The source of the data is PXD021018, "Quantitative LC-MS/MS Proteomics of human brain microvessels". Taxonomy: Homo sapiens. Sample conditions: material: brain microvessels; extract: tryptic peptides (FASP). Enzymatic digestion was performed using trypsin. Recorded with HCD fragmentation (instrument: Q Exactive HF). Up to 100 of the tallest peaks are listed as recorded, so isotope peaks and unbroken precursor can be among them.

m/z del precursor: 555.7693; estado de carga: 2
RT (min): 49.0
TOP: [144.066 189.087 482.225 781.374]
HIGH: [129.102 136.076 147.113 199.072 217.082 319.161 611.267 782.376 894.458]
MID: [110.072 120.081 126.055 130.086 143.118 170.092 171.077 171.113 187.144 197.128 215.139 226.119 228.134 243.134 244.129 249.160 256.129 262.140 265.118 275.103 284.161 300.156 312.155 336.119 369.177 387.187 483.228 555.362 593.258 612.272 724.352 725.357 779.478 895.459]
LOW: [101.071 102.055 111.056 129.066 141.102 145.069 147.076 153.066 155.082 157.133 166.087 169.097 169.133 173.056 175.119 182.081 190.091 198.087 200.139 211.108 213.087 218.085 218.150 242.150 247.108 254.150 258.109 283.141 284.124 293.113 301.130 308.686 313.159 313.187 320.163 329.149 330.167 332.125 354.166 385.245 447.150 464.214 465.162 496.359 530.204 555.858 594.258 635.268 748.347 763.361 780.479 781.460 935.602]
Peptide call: DTLGIEYGDK
ID confidence: confident
Calculated mass: 1109.5241 Da; Intensity explained: 75%; From protein: Guanine nucleotide-binding protein G(o) subunit alpha (GNAO1, P09471); Location: 89-98; Precursor neutral mass: 1109.524 Da; Peptide ends: one end was not made by the enzyme
Annotation:
102.055: imm(E)
129.102: y1-H2O
130.086: y1-NH3
136.076: imm(Y)
143.118: int(LG-CO)
147.113: y1
171.113: int(LG)
173.056: int(GD)
187.144: int(TL-CO)
189.087: a2
190.091: a2+i
197.128: int(TL-H2O)
199.072: b2-H2O
215.139: int(TL)
217.082: b2
218.085: b2+i
243.134: int(IE)
244.129: y2-H2O
262.140: y2
265.118: int(EY-CO)
275.103: int(EY-H2O)
293.113: int(EY)
300.156: int(GIE)
312.155: b3-H2O
313.159: b3-H2O+i
319.161: y3
320.163: y3+i
330.167: b3
336.119: int(YGD)
354.166: y6-NH3²⁺
369.177: b4-H2O
385.245: int(TLGI)
387.187: b4
464.214: y4-H2O
465.162: int(EYGD)
482.225: y4
483.228: y4+i
593.258: y5-H2O
594.258: y5-H2O+i
611.267: y5
612.272: y5+i
724.352: y6
725.357: y6+i
763.361: y7-H2O
781.374: y7
782.376: y7+i
894.458: y8
895.459: y8+i